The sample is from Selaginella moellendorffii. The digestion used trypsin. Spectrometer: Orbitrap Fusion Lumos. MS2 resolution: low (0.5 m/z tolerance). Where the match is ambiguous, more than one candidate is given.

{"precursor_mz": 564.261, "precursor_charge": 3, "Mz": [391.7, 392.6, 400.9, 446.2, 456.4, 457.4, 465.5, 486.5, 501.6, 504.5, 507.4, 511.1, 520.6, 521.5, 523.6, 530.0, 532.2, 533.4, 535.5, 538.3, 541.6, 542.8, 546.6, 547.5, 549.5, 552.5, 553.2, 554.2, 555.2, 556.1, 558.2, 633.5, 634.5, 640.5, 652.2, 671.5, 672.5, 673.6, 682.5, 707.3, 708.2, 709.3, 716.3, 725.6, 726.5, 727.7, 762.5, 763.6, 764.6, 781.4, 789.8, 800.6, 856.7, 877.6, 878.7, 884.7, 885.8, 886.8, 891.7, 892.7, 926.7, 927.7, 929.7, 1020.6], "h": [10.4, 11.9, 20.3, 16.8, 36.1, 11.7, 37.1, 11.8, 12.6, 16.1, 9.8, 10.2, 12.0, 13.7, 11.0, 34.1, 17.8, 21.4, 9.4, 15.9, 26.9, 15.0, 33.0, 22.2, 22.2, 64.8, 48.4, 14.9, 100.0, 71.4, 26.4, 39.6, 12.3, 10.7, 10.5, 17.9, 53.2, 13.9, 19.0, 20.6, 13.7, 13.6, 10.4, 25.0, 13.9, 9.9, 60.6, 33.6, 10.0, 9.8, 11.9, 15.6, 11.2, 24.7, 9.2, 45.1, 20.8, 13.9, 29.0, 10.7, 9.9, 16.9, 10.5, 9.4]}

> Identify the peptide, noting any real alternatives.
1. LKEDGQEEEEDLEK (confidence 0.99)

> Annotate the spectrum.
762.5 y6; 633.5 y5; 465.5 b8++; 456.4 b8-H2O++; 530.0 b9++; 763.6 y6 isotope; 725.6 y12++; 400.9 b7++; 671.5 b6; 504.5 y4; 800.6 b7; 634.5 y5 isotope; 789.8 y13++; 652.2 b11++ or y11-H2O++; 511.1 y8++; 1020.6 y8

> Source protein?
Lon N-terminal domain-containing protein (SELMODRAFT_67646, D8R9N8), residues 109 to 122.

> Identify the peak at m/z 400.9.
m/z 400.9 represents b7++, namely the first 7 residues (LKEDGQE), charge 2+.

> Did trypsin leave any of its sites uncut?
1, after K2.

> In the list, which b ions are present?
b6, b7, b8 and b9.